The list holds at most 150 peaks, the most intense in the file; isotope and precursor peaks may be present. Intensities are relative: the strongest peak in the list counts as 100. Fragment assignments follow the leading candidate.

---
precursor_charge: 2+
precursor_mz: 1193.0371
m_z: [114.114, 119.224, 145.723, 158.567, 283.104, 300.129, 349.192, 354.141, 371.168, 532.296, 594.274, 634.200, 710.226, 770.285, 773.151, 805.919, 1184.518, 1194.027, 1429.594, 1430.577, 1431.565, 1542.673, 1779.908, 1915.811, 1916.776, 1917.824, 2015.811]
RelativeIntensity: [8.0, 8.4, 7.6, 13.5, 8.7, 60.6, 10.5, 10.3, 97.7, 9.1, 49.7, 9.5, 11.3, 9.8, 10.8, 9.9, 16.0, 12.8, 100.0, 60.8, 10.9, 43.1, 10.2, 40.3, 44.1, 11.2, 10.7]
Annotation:
- y(14), 1429.594
- b(4), 371.168
- b(3), 300.129
- y(6), 594.274
- y(15), 1542.673
- y(19), 1915.811
- precursor-NH3 2+, 1184.518
- y(3), 349.192
- b(4)-NH3, 354.141
- b(3)-NH3, 283.104
Putative IDs: {"NGQAVGTNTIGSSEAC(+57.02)MLGGMAMK": 0.90}
Modified residues: carbamidomethylation on C16; Calculated mass: 2384.0593 Da; Intensity explained: 63%; Bond coverage: 7 of 23; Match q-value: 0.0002

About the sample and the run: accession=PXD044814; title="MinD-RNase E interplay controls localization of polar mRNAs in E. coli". The sample derives from Escherichia coli. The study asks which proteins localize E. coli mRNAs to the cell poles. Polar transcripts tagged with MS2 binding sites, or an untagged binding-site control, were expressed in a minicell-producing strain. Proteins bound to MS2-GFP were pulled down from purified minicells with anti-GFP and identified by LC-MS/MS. Recorded for this sample: strain: chi1488 (minicell-producing); material: minicells (cell poles); extract: anti-GFP pull-down of MS2-GFP-bound RNA, on-bead tryptic digest. Cleaved with trypsin. The mass spectrometer was Q Exactive Plus. Charge deconvolution was applied to those fragments whose charge was readable.